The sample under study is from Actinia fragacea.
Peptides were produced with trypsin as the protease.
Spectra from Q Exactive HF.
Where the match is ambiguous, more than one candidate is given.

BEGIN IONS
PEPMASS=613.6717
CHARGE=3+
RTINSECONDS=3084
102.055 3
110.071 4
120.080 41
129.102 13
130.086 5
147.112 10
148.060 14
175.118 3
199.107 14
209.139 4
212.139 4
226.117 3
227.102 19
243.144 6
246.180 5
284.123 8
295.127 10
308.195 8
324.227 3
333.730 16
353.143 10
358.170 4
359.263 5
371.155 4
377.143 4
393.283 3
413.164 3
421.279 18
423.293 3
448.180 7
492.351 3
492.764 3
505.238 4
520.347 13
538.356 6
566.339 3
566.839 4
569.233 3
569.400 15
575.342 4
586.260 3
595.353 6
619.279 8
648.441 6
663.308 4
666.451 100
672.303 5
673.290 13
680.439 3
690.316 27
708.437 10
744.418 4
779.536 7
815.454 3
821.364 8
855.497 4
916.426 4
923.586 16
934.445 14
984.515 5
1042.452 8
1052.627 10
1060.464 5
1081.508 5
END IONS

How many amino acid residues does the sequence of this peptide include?
Peptide length = 17 residues.

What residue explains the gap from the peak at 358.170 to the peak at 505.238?
For a gap of 147.068, the match is phenylalanine (F), with residue mass 147.068.

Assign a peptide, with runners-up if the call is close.
* NKDFNAPEGSLPPLLVK: 99%

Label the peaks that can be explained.
102.055: imm(E)
120.080: imm(F)
129.102: y1-H2O
130.086: y1-NH3
147.112: y1
199.107: PE-CO internal
226.117: b2-NH3
227.102: PE internal
243.144: b2
246.180: y2
284.123: PEG internal
308.195: LPP internal
324.227: PLL internal
333.730: y6^2
358.170: b3
359.263: y3
371.155: PEGS internal
377.143: DFN internal
421.279: LPPL internal
423.293: PLLV internal
448.180: DFNA internal
505.238: b4
520.347: PPLLV internal
566.339: y11-H2O^2
566.839: y11-H2O^2 M+1
569.400: y5
575.342: y11^2
619.279: b5
666.451: y6
672.303: b6-H2O
673.290: b6-NH3
690.316: b6
779.536: y7
923.586: y9
1042.452: b10-H2O
1052.627: y10
1060.464: b10